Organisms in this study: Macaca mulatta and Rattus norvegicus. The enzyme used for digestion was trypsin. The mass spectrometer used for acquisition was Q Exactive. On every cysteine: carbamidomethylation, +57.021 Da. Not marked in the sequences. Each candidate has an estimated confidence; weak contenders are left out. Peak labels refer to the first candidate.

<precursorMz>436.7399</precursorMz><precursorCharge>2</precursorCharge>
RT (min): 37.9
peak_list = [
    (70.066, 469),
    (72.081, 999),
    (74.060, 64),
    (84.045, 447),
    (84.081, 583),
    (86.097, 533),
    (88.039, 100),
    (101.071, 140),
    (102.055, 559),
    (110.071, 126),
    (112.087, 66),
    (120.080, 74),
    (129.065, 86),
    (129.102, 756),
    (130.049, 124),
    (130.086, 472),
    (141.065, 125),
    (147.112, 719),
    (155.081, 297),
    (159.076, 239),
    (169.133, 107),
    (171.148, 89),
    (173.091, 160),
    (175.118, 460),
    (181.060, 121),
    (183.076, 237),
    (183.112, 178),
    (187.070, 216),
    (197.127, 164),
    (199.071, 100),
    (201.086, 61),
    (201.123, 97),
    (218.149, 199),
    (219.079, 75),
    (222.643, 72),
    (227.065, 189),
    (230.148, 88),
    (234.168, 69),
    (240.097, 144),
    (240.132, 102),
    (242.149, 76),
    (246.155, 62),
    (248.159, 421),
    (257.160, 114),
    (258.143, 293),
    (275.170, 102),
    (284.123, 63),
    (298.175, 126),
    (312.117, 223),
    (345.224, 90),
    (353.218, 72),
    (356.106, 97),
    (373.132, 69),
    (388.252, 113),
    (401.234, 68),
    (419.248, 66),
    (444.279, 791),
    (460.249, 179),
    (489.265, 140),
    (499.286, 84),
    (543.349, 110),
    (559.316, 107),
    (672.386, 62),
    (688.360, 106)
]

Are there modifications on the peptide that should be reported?
No modifications to list.

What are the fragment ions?
y1 +K 147.112
y2 +T 248.159
y4 +PV 444.279
y4^2 222.643
y5 +V 543.349
y6 +E 672.386
b2 +EA 201.086
y1-H2O 129.102
y1-NH3 130.086
y2-H2O 230.148
b2-H2O 183.076
b3-H2O 312.117
a1 102.055
a2 173.091
internal VP-CO 169.133
internal VT-H2O 183.112
internal VP 197.127
internal VT 201.123
internal PVT 298.175
Imm-P 70.066
Imm-V 72.081
Imm-T 74.060
Imm-E-H2O 84.045
Imm-K-NH3 84.081

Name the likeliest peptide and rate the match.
{"EAEVPVTK": 0.99}

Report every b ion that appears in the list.
b2.